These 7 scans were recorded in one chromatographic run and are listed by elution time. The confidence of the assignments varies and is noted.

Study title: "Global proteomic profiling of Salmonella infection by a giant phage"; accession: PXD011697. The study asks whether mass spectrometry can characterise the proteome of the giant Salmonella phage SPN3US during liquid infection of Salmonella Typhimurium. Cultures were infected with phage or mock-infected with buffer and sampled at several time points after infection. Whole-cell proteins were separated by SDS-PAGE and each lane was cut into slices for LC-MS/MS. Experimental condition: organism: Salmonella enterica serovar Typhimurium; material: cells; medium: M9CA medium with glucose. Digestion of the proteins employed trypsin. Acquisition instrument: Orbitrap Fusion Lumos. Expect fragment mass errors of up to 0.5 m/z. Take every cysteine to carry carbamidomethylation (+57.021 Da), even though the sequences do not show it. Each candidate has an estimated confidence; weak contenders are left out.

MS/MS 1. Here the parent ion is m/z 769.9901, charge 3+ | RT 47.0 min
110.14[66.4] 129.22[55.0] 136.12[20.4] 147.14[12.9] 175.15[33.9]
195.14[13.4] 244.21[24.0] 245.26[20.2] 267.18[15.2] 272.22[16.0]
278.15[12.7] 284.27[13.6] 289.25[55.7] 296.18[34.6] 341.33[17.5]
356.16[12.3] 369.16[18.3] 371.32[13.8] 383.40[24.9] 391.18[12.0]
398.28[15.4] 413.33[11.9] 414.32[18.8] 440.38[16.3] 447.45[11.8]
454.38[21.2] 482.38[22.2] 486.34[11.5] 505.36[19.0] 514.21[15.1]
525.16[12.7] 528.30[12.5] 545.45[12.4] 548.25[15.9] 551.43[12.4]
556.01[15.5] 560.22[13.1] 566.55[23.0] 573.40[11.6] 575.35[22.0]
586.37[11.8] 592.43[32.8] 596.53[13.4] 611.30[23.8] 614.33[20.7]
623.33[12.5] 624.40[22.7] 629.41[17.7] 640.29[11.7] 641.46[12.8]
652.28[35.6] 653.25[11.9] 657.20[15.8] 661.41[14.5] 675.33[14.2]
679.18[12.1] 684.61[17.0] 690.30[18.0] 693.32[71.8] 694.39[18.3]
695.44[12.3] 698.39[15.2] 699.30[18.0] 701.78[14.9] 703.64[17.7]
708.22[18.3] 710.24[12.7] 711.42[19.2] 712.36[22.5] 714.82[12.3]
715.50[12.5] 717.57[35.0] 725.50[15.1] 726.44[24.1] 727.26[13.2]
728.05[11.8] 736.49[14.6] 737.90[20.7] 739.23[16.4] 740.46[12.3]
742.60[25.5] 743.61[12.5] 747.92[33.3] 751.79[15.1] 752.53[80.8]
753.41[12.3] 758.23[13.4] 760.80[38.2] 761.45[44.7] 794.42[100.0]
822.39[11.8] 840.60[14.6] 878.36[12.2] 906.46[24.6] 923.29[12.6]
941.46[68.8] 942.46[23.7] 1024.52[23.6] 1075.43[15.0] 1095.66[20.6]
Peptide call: TGHW(+31.99)DNYKDAM(+15.99)FTTSSENR
Chance of being right: 0.90
Fragment matches: y_7 (794.42), y_6 (693.32), y_8 (941.46), imm(H) (110.14), y_2 (289.25), y_17+++ (717.57), b_3 (296.18), y_1 (175.15), y_5 (592.43), b_7 (906.46), y_8 iso1 (942.46), b_9++ or y_5-NH3 (575.35), imm(Y) (136.12), y_4 (505.36), y_6 iso1 (694.39), b_11++ (684.61), y_2-NH3 (272.22), b_4 (514.21), y_17++ (1075.43), y_12++ (701.78), y_14++ (840.60), y_6-H2O or b_11-H2O++ (675.33), b_3-H2O (278.15)

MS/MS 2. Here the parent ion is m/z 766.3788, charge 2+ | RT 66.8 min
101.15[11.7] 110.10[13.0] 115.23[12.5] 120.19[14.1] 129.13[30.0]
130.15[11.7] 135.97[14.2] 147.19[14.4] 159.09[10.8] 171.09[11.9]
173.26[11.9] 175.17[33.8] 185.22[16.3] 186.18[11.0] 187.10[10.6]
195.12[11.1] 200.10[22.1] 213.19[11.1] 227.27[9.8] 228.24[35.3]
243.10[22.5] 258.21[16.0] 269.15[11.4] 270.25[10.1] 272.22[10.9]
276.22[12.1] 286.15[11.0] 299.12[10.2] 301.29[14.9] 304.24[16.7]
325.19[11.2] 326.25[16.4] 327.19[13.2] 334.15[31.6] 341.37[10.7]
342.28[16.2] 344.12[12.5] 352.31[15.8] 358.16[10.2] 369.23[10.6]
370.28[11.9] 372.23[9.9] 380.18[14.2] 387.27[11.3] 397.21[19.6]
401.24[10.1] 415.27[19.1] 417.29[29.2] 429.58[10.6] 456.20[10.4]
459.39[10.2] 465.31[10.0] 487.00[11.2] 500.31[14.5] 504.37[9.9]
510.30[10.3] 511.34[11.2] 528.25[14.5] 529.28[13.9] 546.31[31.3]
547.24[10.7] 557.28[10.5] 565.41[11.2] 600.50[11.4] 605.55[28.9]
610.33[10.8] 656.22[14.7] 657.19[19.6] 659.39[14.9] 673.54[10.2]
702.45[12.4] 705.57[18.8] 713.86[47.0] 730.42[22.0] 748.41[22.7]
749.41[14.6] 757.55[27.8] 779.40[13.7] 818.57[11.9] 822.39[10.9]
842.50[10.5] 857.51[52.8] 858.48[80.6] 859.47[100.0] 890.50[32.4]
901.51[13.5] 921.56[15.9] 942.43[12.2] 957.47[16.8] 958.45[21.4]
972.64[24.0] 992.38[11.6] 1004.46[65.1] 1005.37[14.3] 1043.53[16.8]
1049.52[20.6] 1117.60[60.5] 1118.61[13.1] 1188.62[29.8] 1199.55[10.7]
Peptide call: GGQTALNCALELER
Chance of being right: 0.99
Fragment matches: y_8 (1004.46), y_9 (1117.60), y_1 (175.17), y_7 (890.50), y_4 (546.31), y_10 (1188.62), y_3 (417.29), p-H2O++ (757.55), b_3 (243.10), y_6 (730.42), b_5-H2O (397.21), b_5 (415.27), y_2 (304.24), b_4-H2O (326.25), y_5 (659.39), a_6 (500.31), b_6 (528.25), y_8 iso1 (1005.37), y_9 iso1 (1118.61), b_4 (344.12), a_5 (387.27), b_6-NH3 (511.34), y_2-H2O (286.15), y_4 iso1 (547.24), b_6-H2O (510.30)

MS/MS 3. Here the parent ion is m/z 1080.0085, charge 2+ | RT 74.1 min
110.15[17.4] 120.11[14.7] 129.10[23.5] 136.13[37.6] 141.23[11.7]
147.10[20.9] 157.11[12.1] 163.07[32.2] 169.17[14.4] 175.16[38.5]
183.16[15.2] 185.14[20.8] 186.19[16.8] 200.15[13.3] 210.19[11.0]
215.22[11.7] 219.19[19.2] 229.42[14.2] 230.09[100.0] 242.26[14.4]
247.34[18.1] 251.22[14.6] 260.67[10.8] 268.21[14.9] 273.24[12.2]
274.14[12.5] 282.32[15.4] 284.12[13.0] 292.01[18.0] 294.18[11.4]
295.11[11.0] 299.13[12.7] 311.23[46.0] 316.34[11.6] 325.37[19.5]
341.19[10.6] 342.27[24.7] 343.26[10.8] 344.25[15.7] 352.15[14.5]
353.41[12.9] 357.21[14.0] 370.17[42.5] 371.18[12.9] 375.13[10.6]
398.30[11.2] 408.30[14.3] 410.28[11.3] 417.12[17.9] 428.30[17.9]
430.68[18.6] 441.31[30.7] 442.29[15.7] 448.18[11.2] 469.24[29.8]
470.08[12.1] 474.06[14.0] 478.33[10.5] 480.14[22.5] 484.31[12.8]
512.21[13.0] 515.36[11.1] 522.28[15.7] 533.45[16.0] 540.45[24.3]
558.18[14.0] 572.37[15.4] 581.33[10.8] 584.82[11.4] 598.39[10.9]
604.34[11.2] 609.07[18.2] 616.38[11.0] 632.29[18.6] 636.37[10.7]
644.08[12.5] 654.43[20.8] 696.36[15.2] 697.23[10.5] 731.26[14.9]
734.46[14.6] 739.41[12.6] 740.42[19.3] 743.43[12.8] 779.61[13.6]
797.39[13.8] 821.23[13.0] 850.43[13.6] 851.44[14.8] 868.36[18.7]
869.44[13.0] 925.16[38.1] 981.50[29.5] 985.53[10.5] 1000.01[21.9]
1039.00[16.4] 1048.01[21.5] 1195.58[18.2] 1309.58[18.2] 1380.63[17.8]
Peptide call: YM(+15.99)PSGGAVANLTLATSESW(+31.99)R
Chance of being right: 0.55
Next best: YM(+15.99)PSGGAVANITLATSESW(+31.99)R 0.25
Fragment matches, taking the likeliest candidate: b_2 (311.23), y_1 (175.16), y_18++ (925.16), y_8 (981.50), y_3 (480.14), y_13++ (740.42), y_7 (868.36), y_10 (1195.58), y_11 (1309.58), y_12 (1380.63), y_5 (696.36), b_3 (408.30), y_6 (797.39), b_9 (850.43), y_7 iso1 (869.44), y_1-H2O (157.11), y_10++ (598.39), a_6 (581.33)

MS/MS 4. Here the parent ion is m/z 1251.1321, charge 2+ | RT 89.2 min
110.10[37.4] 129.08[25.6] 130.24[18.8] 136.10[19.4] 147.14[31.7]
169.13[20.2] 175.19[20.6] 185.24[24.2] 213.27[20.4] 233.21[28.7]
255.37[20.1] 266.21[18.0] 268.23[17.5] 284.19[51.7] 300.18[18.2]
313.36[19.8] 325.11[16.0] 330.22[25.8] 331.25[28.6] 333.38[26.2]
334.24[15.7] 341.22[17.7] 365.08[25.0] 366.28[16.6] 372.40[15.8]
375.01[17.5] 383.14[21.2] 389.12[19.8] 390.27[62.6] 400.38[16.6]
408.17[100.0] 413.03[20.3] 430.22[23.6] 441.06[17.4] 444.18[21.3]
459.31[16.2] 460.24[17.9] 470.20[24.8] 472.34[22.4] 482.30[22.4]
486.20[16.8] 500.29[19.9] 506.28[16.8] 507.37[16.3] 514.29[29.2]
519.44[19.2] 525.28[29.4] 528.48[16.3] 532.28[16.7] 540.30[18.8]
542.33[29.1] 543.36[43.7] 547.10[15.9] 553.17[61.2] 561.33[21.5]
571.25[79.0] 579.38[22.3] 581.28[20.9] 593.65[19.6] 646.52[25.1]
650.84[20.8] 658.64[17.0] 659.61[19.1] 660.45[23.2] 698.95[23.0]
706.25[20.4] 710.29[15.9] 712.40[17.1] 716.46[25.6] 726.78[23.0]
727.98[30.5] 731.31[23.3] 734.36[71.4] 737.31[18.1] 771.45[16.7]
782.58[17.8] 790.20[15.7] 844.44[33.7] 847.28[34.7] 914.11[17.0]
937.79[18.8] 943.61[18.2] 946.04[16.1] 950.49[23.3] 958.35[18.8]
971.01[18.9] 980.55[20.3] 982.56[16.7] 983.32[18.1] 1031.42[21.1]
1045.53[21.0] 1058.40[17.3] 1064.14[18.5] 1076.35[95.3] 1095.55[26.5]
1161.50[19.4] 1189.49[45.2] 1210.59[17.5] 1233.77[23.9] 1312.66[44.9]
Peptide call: (+42.01)-LDHYYLNDIPGLSNPTSEVLAK
Chance of being right: 0.85
Fragment matches: b_3 (408.17), b_8 (1076.35), b_4 (571.25), b_5 (734.36), b_4-H2O (553.17), b_9 (1189.49), y_13 (1312.66), imm(H) (110.10), b_6 (847.28), y_8 (844.44), y_1 (147.14), y_5-NH3 (542.33), y_3 (331.25), y_1-H2O (129.08), y_4 (430.22), y_10 (1045.53), a_5 (706.25), imm(Y) (136.10), a_9 (1161.50), y_9 (958.35), b_8-H2O (1058.40)

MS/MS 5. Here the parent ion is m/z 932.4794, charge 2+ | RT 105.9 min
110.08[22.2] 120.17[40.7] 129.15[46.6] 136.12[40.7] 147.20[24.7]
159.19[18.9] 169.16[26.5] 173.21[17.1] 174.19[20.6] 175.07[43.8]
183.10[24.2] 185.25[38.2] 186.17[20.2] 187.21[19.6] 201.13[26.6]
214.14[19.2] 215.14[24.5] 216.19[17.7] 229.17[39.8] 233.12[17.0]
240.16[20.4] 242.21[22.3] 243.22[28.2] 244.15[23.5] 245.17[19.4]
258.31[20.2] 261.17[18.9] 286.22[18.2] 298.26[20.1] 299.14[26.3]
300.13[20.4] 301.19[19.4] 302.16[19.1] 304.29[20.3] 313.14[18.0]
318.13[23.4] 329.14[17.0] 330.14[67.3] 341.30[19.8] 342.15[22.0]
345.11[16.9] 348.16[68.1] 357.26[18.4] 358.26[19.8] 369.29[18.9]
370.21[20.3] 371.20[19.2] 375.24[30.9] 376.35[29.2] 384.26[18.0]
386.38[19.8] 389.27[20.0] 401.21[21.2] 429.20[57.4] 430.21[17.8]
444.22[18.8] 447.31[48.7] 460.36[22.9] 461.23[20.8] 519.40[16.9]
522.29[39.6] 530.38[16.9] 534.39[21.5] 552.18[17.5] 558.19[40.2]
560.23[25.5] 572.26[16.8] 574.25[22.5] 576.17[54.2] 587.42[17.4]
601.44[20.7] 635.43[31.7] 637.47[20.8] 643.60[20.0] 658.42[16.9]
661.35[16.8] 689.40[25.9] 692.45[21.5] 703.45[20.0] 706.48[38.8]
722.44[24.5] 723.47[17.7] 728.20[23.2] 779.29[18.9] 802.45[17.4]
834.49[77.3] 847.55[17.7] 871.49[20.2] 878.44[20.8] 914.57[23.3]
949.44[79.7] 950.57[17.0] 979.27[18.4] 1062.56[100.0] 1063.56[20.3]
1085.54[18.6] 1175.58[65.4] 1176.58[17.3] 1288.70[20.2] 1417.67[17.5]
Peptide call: EW(+31.99)VELLLDQALFAER
Chance of being right: 0.90
Fragment matches: y_9 (1062.56), y_8 (949.44), y_7 (834.49), b_2 (348.16), b_2-H2O (330.14), y_10 (1175.58), b_3-H2O (429.20), b_4 (576.17), b_3 (447.31), y_1 (175.07), imm(F) (120.17), b_4-H2O (558.19), y_4 (522.29), y_6 (706.48), y_5 (635.43), y_3 (375.24), b_5 (689.40), y_2 (304.29), y_9 iso1 (1063.56), y_11 (1288.70), y_3-NH3 (358.26), y_3-H2O (357.26), y_2-H2O (286.22), b_3-H2O iso1 (430.21), y_12 (1417.67), b_6 (802.45), y_10 iso1 (1176.58), y_8 iso1 (950.57), a_5 (661.35)

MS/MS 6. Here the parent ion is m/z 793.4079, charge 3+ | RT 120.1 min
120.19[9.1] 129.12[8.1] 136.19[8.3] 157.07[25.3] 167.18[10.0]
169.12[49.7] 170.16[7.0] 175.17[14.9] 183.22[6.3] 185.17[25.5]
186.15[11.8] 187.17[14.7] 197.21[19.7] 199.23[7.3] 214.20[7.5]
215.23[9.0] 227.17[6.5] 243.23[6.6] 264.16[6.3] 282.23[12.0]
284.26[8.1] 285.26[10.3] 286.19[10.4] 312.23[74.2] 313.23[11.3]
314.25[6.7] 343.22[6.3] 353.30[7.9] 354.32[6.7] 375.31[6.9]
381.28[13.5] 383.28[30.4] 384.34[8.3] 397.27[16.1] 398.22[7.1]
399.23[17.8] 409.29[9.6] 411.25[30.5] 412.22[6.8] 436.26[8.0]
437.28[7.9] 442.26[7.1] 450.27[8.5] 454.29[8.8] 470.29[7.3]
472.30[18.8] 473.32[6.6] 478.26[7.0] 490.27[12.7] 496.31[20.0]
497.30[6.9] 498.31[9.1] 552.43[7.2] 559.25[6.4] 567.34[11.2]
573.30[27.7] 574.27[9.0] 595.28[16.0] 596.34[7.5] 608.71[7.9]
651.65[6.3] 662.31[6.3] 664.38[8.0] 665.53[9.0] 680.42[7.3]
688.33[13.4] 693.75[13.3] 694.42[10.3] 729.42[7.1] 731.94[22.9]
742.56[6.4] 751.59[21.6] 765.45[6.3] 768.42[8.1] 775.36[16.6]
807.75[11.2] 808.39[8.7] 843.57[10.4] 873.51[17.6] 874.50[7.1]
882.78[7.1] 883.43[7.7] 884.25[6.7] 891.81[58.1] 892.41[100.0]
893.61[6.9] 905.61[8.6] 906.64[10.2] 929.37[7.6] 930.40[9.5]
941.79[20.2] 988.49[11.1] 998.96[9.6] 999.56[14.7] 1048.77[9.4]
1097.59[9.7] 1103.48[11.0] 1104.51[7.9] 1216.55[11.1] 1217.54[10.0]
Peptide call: EPVTIHPQDATTRGIVDGDTVR picked at isotope +1
Chance of being right: 0.45
Next best: GDLLPATGRNVEPSQYWYRR 0.15
Fragment matches, taking the likeliest candidate: y_1-H2O (157.07), y_4-H2O (472.30), a_4 (399.23), b_11++ or y_11++ (595.28), y_1 (175.17), b_9-H2O (999.56), y_7++ (381.28), y_4 (490.27), b_4-H2O (409.29), a_2 (199.23), y_3 (375.31), b_2 (227.17), y_6 (662.31)

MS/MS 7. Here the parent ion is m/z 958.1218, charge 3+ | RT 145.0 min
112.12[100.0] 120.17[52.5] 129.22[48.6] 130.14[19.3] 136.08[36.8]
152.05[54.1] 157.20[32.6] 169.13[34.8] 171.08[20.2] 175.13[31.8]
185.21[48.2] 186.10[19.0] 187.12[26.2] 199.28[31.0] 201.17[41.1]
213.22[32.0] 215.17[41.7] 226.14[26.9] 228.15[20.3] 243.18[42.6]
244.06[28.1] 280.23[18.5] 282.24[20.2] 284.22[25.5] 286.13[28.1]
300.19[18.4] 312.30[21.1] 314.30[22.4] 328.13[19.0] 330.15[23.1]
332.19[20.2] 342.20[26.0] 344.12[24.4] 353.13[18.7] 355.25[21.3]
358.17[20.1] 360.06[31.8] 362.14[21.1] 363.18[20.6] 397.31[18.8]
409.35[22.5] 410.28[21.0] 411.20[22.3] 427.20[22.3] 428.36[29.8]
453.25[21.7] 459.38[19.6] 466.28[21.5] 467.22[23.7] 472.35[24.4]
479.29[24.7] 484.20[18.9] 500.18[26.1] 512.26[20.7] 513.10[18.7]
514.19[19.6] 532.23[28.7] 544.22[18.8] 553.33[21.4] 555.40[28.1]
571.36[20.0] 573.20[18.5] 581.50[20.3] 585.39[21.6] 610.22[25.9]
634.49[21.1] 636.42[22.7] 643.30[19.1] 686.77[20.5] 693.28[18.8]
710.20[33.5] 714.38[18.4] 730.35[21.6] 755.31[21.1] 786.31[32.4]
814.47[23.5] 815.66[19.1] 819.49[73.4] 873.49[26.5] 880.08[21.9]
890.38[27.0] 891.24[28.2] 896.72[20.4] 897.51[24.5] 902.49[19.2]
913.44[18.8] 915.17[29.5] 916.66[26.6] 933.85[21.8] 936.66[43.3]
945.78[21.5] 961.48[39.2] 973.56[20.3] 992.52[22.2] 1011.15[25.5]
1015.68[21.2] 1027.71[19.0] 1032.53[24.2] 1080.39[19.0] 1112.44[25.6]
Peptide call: unassigned